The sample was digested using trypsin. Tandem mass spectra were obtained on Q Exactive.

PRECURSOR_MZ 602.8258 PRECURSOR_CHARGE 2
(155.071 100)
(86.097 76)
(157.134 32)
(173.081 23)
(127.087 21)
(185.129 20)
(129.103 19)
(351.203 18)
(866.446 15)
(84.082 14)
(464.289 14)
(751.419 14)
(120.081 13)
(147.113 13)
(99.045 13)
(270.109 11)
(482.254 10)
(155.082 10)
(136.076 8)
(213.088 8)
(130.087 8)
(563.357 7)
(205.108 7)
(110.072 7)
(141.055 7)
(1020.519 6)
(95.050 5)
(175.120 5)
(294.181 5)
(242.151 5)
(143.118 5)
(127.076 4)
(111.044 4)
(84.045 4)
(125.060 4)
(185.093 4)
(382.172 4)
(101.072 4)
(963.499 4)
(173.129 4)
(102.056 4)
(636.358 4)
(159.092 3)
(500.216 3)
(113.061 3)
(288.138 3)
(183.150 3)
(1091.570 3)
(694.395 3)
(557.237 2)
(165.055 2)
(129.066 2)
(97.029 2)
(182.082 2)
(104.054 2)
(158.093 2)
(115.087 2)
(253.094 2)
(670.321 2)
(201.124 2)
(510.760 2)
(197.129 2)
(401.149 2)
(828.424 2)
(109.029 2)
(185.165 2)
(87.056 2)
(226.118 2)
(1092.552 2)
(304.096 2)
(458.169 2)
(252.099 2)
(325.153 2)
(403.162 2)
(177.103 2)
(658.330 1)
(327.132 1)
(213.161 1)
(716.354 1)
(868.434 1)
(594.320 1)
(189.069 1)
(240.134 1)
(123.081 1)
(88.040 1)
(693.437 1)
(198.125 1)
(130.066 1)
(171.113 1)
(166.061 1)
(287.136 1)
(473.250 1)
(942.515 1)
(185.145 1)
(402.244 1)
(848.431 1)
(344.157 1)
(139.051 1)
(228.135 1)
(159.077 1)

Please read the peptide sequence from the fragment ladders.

Neutral mass 1203.637 Da (precursor m/z 602.8258, 2+).

y series, read from the C-terminus, starting from water plus a proton (19.018):
y1 147.113: +128.095 = K
y2 294.181: +147.068 = F
y3 351.203: +57.022 = G
y4 464.289: +113.086 = L/I
y5 563.357: +99.068 = V
y6 694.395: +131.038 = M
y7 751.419: +57.024 = G
y8 866.446: +115.027 = D
y9 963.499: +97.053 = P
y10 1020.519: +57.020 = G
From the last y ion to the intact peptide (MH+): 184.13 = a gap that fits A + L/I (order open)

b ladder, starting at 1.007 for a proton, read from the N-terminus:
b2 185.129: +184.122 = a gap that fits A + L/I (order open)
b3 242.151: +57.022 = G

That gives [gap 184.122]GPDGMVLGFK; these steps do not settle the rest. Leu and Ile weigh the same, so both are written L.

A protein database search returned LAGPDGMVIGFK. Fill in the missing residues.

184.122 = LA (calculated 184.121)
The whole peptide comes to 1203.632 Da, against 1203.637 measured.

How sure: 0.99
Fragment assignments:
y1 147.113
y2 294.181
y3 351.203
y4 464.289
y5 563.357
y6 694.395
y7 751.419
y8 866.446
y9 963.499
y9^2+ 482.254
y10 1020.519
y10^2+ 510.760
b2 185.129
b3 242.151
y1-18 129.103
y1-17 130.087
y8-18 848.431
y9-18^2+ 473.250
a2 157.134
int AG-28 101.072
int GP-28 127.087
int AG 129.066
int IG-28 143.118
int GP 155.082
int IG 171.113
int PD-28 185.093
int VI-28 185.165
int GM 189.069
int PD 213.088
int VI 213.161
int AGP 226.118
int GPD 270.109
int GMV 288.138
int DGM 304.096
int GPDG 327.132
int PDGM 401.149
int PDGMV 500.216
K-17 immonium 84.082
L/I immonium 86.097
D immonium 88.040
M immonium 104.054
F immonium 120.081